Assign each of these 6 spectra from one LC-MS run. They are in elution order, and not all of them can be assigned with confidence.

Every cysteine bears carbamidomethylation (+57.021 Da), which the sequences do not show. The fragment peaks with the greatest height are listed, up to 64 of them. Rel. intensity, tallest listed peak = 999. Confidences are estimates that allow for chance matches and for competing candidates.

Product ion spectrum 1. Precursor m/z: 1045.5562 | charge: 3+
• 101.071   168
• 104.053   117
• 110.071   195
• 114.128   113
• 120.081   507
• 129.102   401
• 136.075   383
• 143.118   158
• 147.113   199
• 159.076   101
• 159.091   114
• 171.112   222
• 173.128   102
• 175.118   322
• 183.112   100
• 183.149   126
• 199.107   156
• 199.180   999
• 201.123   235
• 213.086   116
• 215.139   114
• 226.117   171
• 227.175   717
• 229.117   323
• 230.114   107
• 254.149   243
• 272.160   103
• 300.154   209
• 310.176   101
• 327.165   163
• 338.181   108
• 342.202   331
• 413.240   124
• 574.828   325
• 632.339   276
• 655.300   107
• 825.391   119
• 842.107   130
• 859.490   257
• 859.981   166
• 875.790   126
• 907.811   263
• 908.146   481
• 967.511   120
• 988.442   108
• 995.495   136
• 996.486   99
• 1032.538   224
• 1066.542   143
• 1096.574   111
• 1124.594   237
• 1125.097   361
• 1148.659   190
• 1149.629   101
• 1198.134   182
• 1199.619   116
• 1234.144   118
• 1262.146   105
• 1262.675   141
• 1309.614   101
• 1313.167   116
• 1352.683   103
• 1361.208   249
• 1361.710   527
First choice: LLADPTGAFGKETDLLLDDSLVSIFGNRR as its M+1 isotope
Match confidence: 0.90
Matched intensity: 48%
Ion assignments:
y1: 175.12
y10: 1148.66
y10^2: 574.83
y11^2: 632.34
y15^2: 859.49
y17^2: 967.51
y20^2: 1124.59
y21^2: 1198.13
y23^2: 1262.15
y25^2: 1361.21
b2: 227.18
b4: 413.24
y25-NH3^2: 1352.68
b24-H2O^2: 1234.14
a2: 199.18
int TGA: 230.11
int LAD: 300.15
int PTGA: 327.17
int DLL: 342.20
imm(F): 120.08
y20^2 M+1: 1125.10
y25^2 M+1: 1361.71

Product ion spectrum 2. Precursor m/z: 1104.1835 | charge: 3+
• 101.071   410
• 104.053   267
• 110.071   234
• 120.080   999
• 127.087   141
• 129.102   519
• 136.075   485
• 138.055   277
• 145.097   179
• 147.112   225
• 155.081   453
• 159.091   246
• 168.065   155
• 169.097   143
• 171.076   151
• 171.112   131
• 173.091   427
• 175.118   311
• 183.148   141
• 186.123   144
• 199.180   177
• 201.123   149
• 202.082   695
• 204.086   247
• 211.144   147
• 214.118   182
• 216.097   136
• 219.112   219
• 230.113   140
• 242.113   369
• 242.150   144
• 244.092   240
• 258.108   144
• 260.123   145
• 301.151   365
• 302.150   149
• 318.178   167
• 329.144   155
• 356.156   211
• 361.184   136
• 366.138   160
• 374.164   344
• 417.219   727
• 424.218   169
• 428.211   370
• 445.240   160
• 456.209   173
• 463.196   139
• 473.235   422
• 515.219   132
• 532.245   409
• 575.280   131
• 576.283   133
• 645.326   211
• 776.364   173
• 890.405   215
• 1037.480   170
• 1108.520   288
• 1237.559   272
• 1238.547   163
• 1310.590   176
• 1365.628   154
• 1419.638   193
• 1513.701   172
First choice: ATSNVFAMFDQSQ[Deamidated]IQEFKEAFNMIDQNR
Match confidence: 0.25
Not ruled out: ATSNVFAMFDQSQIQEFKEAFNMIDQNR as its M+1 isotope (0.20); ATSNVFAMFDQSQIQ[Deamidated]EFKEAFNMIDQNR (0.20); ATSNVFAMFDQ[Deamidated]SQIQEFKEAFNMIDQNR (0.20)
Ion assignments (top candidate):
y1: 175.12
y3: 417.22
y4: 532.25
y5: 645.33
y6: 776.36
y7: 890.41
y8: 1037.48
y9: 1108.52
y10: 1237.56
y21^2: 1310.59
y23^2: 1419.64
b2: 173.09
b3: 260.12
b4: 374.16
b5: 473.24
y4-NH3: 515.22
b2-H2O: 155.08
b3-H2O: 242.11
b4-H2O: 356.16
b5-NH3: 456.21
a2: 145.10
a5: 445.24
int NV-CO: 186.12
int SN: 202.08
int NV: 214.12
int QS: 216.10
int FA: 219.11
int QE-CO: 230.11
int IQ: 242.15
int DQ: 244.09
int QE: 258.11
int SNV: 301.15
int VFA: 318.18
int NVF: 361.18
imm(Q): 101.07
imm(M): 104.05
imm(F): 120.08

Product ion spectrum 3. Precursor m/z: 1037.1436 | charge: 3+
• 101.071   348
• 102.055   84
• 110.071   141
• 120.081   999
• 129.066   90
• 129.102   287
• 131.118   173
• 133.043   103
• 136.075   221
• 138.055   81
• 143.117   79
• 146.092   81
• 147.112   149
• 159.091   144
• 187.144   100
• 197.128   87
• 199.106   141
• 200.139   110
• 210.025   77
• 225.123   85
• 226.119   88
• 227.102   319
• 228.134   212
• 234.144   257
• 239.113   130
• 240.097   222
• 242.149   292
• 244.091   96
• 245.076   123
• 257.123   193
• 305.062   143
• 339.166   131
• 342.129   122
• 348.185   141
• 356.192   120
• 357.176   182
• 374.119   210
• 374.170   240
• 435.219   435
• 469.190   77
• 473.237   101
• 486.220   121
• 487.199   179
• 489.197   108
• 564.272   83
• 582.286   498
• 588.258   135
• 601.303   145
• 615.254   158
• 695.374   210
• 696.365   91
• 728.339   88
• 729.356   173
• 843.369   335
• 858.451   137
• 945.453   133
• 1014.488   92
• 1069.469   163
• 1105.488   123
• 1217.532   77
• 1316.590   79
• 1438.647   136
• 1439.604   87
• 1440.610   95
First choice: LQDEELDPEFVQQVADFCSYIFSNSK as its M+1 isotope
Match confidence: 0.90
Matched intensity: 78%
Ion assignments:
y1: 147.11
y2: 234.14
y3: 348.19
y4: 435.22
y5: 582.29
y6: 695.37
y7: 858.45
y8: 945.45
y8^2: 473.24
y9: 1105.49
y12: 1438.65
b2: 242.15
b3: 357.18
b4: 486.22
b5: 615.25
b6: 728.34
b7: 843.37
b9: 1069.47
y1-H2O: 129.10
y5-H2O: 564.27
b2-NH3: 225.12
b3-H2O: 339.17
b4-NH3: 469.19
int PE-CO: 199.11
int VQ-CO: 200.14
int PE: 227.10
int VQ: 228.13
int QD: 244.09
int DE: 245.08
int QQ: 257.12
int DPE: 342.13
int VQQ: 356.19
int DEE: 374.12
int PEF: 374.17
int DEEL: 487.20
int DPEF: 489.20
int PEFVQQ: 729.36
imm(Q): 101.07
imm(E): 102.06
imm(F): 120.08
imm(C(cam)): 133.04
imm(Y): 136.08

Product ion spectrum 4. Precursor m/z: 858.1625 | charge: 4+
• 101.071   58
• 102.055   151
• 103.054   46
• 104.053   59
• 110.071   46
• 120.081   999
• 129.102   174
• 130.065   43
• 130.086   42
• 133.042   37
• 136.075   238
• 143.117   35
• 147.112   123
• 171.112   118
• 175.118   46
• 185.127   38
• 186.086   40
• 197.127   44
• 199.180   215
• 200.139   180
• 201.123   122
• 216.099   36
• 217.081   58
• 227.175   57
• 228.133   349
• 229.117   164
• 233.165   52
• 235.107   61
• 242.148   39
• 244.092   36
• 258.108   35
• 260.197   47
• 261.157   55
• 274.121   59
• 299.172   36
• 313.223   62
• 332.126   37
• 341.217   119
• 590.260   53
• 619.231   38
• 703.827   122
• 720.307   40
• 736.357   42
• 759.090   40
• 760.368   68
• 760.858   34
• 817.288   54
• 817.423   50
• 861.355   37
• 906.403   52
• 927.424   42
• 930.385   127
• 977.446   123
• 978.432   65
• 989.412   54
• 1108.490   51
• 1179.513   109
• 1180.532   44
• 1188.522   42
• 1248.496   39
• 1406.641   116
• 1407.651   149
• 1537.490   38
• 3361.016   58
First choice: LDTNSDGQLDFSEFLNLIGGLAMACHDSFLK as its M+1 isotope
Match confidence: 0.90
Matched intensity: 76%
Ion assignments:
y1: 147.11
y2: 260.20
y7: 906.40
y8: 977.45
y9: 1108.49
y10: 1179.51
y10^2: 590.26
y13: 1406.64
y13^2: 703.83
y14^2: 760.37
b2: 229.12
y1-H2O: 129.10
y1-NH3: 130.09
b9-NH3: 927.42
b11-H2O: 1188.52
a2: 201.12
int IG-CO: 143.12
int IG: 171.11
int LA: 185.13
int GQ: 186.09
int LI-CO: 199.18
int LN-CO: 200.14
int DT: 217.08
int LI: 227.18
int LN: 228.13
int FL-CO: 233.17
int FS: 235.11
int QL: 242.15
int FL: 261.16
int AMA: 274.12
int GQL: 299.17
int LNL: 341.22
imm(Q): 101.07
imm(E): 102.06
imm(M): 104.05
imm(H): 110.07
imm(F): 120.08
imm(C(cam)): 133.04
y13 M+1: 1407.65

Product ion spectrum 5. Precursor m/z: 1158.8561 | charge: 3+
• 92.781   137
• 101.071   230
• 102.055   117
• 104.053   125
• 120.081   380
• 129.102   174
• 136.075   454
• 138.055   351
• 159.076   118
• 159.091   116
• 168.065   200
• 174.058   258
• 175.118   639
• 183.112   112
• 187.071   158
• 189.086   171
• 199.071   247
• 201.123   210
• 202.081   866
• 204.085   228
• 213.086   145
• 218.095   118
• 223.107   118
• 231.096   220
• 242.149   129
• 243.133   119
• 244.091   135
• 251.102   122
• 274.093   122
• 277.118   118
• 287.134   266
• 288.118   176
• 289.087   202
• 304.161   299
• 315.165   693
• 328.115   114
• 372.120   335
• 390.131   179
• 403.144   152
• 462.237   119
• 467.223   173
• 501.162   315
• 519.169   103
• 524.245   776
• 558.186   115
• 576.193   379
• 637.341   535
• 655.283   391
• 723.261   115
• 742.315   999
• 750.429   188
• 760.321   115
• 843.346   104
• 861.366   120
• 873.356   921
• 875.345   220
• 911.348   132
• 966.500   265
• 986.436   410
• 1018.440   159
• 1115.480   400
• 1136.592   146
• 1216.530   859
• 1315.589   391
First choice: SNLFEDATSALVTGQSYENMVTEIMSMGYER as its M+1 isotope
Match confidence: 0.80
Ion assignments:
y1: 175.12
y2: 304.16
y3: 467.22
y4: 524.25
y5: 655.28
y6: 742.32
y7: 873.36
y8: 986.44
y9: 1115.48
y10: 1216.53
y11: 1315.59
b2: 202.08
b3: 315.17
b4: 462.24
y2-NH3: 287.13
b8-NH3: 861.37
b10-H2O: 1018.44
int SA: 159.08
int VT-H2O: 183.11
int DA: 187.07
int TS: 189.09
int VT: 201.12
int TE-H2O: 213.09
int SY-CO: 223.11
int TE: 231.10
int EI: 243.13
int EN: 244.09
int SY: 251.10
int FE: 277.12
int DAT: 288.12
imm(Q): 101.07
imm(E): 102.06
imm(M): 104.05
imm(F): 120.08
imm(Y): 136.08

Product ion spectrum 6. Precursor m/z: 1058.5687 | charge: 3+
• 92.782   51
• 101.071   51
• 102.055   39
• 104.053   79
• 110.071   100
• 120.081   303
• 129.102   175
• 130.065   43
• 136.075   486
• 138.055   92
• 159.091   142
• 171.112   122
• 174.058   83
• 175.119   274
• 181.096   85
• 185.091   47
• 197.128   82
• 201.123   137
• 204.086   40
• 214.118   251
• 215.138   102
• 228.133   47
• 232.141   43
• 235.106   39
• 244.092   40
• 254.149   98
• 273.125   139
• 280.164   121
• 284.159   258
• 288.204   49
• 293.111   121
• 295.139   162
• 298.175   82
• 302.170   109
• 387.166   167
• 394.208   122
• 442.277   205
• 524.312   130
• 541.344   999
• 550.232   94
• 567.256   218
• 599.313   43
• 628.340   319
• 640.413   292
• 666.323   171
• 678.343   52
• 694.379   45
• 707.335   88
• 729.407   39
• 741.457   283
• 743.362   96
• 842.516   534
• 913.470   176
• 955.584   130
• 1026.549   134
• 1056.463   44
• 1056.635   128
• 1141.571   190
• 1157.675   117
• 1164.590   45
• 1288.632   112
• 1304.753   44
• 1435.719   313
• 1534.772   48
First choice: STLLSNLAGVYSEVAAYEFTTLTTVPGVIR as its M+1 isotope
Match confidence: 0.80
Not ruled out: STLLSN[Deamidated]LAGVYSEVAAYEFTTLTTVPGVIR (0.10)
Deamidation and a 13C precursor both add about 1 Da.
Ion assignments (top candidate):
y1: 175.12
y2: 288.20
y5: 541.34
y6: 640.41
y7: 741.46
y8: 842.52
y9: 955.58
y10: 1056.64
y11: 1157.68
y12: 1304.75
b3: 302.17
b7: 729.41
y5-NH3: 524.31
b3-H2O: 284.16
int VA: 171.11
int VP: 197.13
int LS: 201.12
int TL: 215.14
int NL: 228.13
int AY: 235.11
int VPG: 254.15
int TVP-H2O: 280.16
int YE: 293.11
int TVP: 298.18
imm(E): 102.06
imm(F): 120.08
imm(Y): 136.08

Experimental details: Taxon: Homo sapiens. Enzyme: trypsin. Fragmentation used: HCD.